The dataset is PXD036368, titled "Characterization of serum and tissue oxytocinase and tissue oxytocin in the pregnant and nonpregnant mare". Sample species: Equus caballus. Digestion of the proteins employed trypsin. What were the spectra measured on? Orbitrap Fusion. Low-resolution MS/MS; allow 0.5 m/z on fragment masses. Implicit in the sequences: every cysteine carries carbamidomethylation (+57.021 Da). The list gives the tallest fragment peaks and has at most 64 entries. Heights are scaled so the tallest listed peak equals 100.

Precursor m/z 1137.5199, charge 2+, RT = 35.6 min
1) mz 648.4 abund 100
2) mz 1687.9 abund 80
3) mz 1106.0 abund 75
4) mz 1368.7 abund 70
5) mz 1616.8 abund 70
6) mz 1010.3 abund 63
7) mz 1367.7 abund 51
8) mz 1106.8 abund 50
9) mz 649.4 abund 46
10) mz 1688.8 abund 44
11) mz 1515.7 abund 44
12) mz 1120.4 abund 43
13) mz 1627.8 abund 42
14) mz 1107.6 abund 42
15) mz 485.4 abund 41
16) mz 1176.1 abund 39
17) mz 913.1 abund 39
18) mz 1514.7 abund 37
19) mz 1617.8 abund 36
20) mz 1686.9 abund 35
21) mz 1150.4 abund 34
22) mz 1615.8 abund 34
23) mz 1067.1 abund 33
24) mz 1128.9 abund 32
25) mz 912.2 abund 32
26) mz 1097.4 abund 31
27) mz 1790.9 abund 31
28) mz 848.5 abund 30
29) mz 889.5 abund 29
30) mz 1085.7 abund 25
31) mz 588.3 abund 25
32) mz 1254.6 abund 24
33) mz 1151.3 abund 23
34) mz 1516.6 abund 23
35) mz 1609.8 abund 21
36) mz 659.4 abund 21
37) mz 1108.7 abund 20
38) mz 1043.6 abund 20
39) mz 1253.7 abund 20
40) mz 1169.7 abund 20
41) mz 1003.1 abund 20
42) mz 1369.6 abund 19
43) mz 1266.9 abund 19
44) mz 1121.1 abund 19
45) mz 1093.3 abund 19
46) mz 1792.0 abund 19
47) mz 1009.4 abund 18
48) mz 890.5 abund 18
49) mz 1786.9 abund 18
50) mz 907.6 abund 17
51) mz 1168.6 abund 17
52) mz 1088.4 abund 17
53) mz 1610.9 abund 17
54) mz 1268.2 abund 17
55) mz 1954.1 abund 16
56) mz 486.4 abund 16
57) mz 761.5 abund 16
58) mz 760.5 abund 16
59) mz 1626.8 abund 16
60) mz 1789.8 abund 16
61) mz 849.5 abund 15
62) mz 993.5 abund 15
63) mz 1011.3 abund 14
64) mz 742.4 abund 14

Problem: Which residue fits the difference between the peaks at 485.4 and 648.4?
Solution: Taking the difference yields 163.0, in agreement with tyrosine (Y), residue mass 163.1.

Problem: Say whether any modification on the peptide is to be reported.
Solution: Yes, this peptide carries oxidation on M4 and oxidation on M11.

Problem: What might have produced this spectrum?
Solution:
  AAQM(ox)AVATFNM(ox)GSNSIYYFR: 99%

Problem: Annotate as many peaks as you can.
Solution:
y3: 485.4
y4: 648.4
y5: 761.5
y6: 848.5
y9: 1106.8
y10: 1253.7
y11: 1367.7
y12: 1514.7
y13: 1615.8
y14: 1686.9
b6: 588.3
b7: 659.4
b8: 760.5
b9: 907.6
b11: 1168.6
b16: 1626.8
b17: 1789.8
y19-H2O++: 1093.3
b8-H2O: 742.4
b9-H2O: 889.5
b16-NH3: 1609.8
p-H2O++: 1128.9
y3 iso1: 486.4
y4 iso1: 649.4
y6 iso1: 849.5
y9 iso1: 1107.6
y12 iso1: 1515.7
b16-NH3 iso1: 1610.9

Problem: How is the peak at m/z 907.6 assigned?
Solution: The identity of the m/z 907.6 peak is b9: the first 9 residues (AAQMAVATF), charge 1+.

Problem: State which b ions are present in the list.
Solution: b6, b7, b8, b9, b11, b16 and b17.

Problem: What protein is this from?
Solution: Cystatin E/M (CST6, A0A9L0R179), residues 53 to 72.

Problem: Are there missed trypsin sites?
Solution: None present.